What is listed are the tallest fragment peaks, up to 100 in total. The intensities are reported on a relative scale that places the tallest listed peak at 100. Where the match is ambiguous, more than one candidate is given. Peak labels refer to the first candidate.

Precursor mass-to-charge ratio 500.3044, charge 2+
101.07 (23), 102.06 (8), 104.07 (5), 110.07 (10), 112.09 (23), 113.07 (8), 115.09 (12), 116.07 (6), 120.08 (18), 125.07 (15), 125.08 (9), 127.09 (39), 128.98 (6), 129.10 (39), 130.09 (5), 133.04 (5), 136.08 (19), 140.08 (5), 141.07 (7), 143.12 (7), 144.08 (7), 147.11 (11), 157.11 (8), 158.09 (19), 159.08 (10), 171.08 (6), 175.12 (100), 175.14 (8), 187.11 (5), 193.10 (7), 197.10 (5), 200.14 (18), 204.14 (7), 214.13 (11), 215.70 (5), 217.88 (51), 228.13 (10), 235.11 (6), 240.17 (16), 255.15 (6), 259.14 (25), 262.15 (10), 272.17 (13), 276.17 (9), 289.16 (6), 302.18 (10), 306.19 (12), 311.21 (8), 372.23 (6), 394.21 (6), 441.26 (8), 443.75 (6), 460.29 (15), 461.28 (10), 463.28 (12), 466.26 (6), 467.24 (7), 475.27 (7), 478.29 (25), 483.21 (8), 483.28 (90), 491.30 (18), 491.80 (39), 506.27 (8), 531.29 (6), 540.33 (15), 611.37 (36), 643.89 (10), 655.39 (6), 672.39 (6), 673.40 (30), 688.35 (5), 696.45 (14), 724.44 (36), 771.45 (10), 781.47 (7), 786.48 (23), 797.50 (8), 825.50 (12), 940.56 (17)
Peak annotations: imm(R-NH3) = 112.09; y1-H2O = 157.11; y1-NH3 = 158.09; y1 = 175.12; b1 = 214.13; y2-NH3 = 259.14; b4-NH3^2 = 262.15; y2 = 276.17; b5^2 = 306.19; y3-NH3 = 372.23; b3 = 441.26; y4 = 460.29; parent-H2O^2 = 491.30; parent-NH3^2 = 491.80; b4 = 540.33; b5 = 611.37; y6-H2O = 655.39; y6 = 673.40; a6 = 696.45; b6 = 724.44; y7 = 786.48; a7 = 797.50; b7 = 825.50
Shortlist:
1) [Carbamidomethyl]-RLNVALTR, fairly high
Theoretical neutral mass: 998.5985 Da; Explained intensity: 41%; Bonds covered: 7 of 7; Precursor neutral mass: 998.594 Da

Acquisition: The analysed material came from Homo sapiens. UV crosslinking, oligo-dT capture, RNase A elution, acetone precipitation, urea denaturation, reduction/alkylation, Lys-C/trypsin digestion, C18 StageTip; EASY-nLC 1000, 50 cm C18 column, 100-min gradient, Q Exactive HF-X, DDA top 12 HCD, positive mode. Sample conditions: material: CD4+ T helper cells (TH0 culture); treatment: UV crosslinking; extract: oligo-dT RNA interactome capture eluate, RNase treated. Cleavage enzyme: trypsin. Ions fragmented via HCD.